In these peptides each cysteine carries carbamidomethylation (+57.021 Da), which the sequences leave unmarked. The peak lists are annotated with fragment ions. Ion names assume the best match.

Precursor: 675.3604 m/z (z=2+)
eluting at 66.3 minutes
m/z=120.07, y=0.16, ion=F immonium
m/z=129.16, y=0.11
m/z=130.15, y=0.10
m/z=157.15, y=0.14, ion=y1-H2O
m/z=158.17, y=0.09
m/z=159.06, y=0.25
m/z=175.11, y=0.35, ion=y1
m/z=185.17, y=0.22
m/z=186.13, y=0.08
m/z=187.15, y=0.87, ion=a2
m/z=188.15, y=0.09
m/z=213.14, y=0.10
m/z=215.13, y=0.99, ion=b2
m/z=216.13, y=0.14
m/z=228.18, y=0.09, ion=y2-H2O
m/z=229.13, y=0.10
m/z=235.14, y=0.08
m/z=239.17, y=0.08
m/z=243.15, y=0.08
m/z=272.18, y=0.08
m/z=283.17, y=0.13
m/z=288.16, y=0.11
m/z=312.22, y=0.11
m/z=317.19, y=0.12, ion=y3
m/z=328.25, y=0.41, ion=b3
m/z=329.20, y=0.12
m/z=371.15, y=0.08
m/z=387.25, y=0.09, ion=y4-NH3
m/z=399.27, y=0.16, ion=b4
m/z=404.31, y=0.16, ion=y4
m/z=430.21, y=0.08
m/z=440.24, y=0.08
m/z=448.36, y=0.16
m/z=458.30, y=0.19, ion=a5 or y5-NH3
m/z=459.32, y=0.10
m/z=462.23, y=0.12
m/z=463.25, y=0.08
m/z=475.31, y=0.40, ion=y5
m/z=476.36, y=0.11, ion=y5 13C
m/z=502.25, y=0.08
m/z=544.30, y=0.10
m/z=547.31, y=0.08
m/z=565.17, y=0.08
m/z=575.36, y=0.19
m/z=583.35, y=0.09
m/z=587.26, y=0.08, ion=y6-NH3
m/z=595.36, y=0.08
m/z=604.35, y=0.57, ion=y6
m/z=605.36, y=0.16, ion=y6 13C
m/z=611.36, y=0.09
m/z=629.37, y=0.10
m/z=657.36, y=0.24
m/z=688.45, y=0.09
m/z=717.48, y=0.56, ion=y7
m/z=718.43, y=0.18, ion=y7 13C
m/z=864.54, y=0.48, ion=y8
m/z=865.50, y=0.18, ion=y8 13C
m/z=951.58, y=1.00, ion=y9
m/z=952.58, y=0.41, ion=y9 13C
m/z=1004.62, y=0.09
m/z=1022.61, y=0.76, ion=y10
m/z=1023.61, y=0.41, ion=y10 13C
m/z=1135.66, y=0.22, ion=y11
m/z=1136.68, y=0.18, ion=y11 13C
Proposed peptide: DVLASFIEASAAR (99%)
PTMs: none; Theoretical neutral mass: 1348.6987 Da; Matched intensity: 70%; Bonds covered: 10 of 12; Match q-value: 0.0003; Protein match: Uncharacterized protein (Tb10.389.1590, Q389C8); Protein positions: 3-15

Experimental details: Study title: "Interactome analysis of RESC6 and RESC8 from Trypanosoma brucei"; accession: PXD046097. Sampled organism(s): Trypanosoma brucei. Sample conditions: strain: procyclic form 29-13; material: mitochondrial extract; extract: streptavidin pulldown of biotinylated proteins; genotype: RESC6-TurboID, RESC14 RNAi. The protease here was trypsin. MS2 spectra: HCD, acquired on Orbitrap Fusion Lumos. MS2 resolution: low (0.5 m/z tolerance).